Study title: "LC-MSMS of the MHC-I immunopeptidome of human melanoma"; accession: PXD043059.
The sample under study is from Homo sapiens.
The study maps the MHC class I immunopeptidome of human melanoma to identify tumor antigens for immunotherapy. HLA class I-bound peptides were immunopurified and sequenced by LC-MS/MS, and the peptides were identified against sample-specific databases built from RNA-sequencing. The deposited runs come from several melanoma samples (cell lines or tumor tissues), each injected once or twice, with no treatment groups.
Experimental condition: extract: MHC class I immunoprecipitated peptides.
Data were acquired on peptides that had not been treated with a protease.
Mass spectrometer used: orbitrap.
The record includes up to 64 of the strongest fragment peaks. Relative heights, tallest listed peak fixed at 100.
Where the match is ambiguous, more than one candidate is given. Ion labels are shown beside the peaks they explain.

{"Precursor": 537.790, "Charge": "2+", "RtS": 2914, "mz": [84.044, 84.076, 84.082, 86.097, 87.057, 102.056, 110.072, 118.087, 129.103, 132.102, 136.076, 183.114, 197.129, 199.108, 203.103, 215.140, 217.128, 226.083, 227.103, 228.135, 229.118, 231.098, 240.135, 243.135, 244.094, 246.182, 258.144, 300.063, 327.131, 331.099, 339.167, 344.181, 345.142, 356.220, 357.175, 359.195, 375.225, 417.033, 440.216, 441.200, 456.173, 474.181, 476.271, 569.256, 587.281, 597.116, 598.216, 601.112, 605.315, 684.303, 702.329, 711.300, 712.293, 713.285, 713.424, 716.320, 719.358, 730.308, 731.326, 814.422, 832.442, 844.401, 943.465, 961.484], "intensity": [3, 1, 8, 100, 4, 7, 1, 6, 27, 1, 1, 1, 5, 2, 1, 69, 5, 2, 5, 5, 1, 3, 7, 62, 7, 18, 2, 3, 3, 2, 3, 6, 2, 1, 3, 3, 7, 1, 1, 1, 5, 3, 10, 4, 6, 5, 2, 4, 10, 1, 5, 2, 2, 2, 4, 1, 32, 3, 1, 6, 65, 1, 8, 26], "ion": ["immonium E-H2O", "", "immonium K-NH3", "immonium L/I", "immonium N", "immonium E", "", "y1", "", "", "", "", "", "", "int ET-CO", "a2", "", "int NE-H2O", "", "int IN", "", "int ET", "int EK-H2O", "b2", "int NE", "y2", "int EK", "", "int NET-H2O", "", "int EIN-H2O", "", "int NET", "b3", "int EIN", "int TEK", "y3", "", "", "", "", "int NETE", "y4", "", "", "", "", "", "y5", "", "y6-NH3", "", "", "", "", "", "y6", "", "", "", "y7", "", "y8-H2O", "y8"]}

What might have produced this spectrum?
LEINETEKV
Confidence: 0.99
Other candidates: none in contention